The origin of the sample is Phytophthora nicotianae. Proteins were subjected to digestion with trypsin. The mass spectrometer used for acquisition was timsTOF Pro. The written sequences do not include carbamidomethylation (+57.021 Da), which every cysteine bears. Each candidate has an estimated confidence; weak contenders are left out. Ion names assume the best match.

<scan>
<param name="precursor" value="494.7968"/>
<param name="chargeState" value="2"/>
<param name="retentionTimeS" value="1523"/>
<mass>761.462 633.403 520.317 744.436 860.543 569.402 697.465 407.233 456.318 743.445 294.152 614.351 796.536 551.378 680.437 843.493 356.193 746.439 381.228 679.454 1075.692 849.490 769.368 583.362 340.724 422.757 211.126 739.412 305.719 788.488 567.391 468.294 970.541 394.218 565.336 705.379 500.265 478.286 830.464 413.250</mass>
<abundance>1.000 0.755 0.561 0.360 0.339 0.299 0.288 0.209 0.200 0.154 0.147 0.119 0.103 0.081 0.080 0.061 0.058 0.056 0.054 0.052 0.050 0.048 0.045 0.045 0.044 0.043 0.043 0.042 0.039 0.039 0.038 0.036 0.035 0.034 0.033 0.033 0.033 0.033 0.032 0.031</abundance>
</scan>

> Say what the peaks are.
{"y2 +M(+15.99)K": 294.152, "y3 +L": 407.233, "y4 +L": 520.317, "y5 +I": 633.403, "y6 +Q": 761.462, "b4": 356.193, "y4-CH4SO": 456.318, "y5-CH4SO": 569.402, "y6-CH4SO": 697.465, "y6-NH3": 744.436, "y7-CH4SO": 796.536, "y7-NH3": 843.493, "b6-NH3": 565.336}

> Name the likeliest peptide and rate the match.
  GAVQILLM(+15.99)K (99%)